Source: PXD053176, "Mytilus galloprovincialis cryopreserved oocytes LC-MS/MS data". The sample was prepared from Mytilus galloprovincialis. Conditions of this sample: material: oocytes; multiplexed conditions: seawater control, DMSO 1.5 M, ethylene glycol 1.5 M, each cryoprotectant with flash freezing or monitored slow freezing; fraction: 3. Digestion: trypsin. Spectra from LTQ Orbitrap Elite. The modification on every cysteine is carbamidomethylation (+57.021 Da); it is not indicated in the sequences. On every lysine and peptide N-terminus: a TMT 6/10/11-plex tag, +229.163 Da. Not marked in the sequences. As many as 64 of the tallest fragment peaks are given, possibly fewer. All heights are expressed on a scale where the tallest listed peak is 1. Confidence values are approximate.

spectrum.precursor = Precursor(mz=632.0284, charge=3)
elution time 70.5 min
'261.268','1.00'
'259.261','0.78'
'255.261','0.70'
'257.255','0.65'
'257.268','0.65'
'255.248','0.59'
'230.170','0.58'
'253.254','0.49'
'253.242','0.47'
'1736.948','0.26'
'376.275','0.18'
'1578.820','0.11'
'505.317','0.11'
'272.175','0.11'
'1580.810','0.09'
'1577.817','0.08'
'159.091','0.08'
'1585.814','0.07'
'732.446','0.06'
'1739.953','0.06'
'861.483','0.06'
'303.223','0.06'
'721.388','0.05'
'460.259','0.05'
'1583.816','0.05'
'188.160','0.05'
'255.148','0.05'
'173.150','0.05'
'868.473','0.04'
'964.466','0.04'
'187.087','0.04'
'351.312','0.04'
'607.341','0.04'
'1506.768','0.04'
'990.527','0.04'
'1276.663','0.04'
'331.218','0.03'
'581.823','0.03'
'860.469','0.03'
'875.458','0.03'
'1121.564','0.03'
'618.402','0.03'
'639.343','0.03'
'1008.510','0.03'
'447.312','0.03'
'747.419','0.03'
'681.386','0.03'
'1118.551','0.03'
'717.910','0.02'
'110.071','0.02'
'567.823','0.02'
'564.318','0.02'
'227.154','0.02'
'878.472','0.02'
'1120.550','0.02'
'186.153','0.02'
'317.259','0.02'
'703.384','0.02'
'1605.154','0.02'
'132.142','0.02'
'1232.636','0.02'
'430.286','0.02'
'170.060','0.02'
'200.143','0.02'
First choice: TESKEENIEK
Probability: 90%
Calculated mass: 1893.0664 Da
Precursor mass error: -1.6 ppm
Explained intensity: 15%
Backbone bonds with an ion: 8 of 9
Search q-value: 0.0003
Protein match: Hypoxia up-regulated protein 1 (MGAL_10B092176B, A0A8B6D5X1)
Residues: 361-370
Measured neutral mass: 1893.063 Da
Peak identities: 376.275 -> y1, 505.317 -> y2, 618.402 -> y3, 732.446 -> y4, 861.483 -> y5, 990.527 -> y6, 717.910 -> y8++, 331.218 -> b1, 460.259 -> b2, 581.823 -> b6++, 1276.663 -> b7, 303.223 -> a1, 230.170 -> intact tag